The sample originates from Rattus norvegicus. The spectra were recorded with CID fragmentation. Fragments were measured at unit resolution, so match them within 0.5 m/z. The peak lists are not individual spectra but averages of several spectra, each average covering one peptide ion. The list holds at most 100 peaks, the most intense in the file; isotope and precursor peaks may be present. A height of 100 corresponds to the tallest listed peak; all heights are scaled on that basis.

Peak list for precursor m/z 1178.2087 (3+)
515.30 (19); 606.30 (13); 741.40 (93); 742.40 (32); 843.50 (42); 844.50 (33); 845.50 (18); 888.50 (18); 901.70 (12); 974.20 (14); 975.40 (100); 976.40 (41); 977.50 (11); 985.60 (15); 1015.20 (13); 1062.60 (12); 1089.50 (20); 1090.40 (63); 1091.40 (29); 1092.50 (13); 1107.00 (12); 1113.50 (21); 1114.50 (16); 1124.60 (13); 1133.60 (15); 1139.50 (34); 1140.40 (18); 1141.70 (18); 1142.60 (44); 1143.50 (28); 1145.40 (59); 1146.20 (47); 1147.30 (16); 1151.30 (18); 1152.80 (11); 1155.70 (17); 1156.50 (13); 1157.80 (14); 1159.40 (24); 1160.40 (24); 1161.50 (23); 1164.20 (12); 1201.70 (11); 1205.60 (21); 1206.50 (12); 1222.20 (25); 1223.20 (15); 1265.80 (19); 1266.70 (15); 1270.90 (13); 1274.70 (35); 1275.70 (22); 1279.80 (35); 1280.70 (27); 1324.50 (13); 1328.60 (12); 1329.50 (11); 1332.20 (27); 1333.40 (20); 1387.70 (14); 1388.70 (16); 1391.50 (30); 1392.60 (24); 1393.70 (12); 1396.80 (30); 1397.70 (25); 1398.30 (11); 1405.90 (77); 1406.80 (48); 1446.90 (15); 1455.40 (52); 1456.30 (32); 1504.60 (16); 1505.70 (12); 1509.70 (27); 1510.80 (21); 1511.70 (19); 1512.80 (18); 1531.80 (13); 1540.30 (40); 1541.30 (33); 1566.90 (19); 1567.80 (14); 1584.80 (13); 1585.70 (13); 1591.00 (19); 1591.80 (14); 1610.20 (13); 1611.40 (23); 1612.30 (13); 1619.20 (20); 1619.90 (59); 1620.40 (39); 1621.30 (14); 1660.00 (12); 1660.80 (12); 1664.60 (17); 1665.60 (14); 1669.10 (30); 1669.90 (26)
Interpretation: VPVGTGLVFDEQLNDFHC(cam)LWDDSFPENPER
Conf.: high, 99%
Molecular formula: C158H226N40O51S
Matched intensity: 47%
Cleavages seen: 20 of 29
Taxon: Rattus norvegicus
Order not shown by the fragments: G6-L7, E11-L13, N14-D15, F16-H17, S23-F24, P25-E26, P28-R30
Explained peaks: y4 515.30, b7-H2O 606.30, y6 741.40, y6 13C 742.40, y7 or y21 3+ 888.50, y8 975.40, y8 13C 976.40, b10 985.60, b18 2+ 1015.20, y17 2+ 1089.50, y9 1090.40, y9 13C 1091.40, y29 3+ 1145.40, y10 1205.60, y10 13C 1206.50, b21 2+ 1222.20, y20 2+ 1274.70, b22 2+ 1279.80, y21 2+ 1332.20, y11 1391.50, y11 13C 1392.60, b24 2+ 1396.80, y22 2+ 1405.90, y23 2+ 1455.40, y12 1504.60, y12 13C 1505.70, b26 2+ 1509.70, y25 2+ 1540.30, b27 2+ 1566.90, b15 1584.80, b15 13C 1585.70, y26 2+ 1591.00, y27 2+ 1619.20, y13 1664.60, y13 13C 1665.60, y28 2+ 1669.10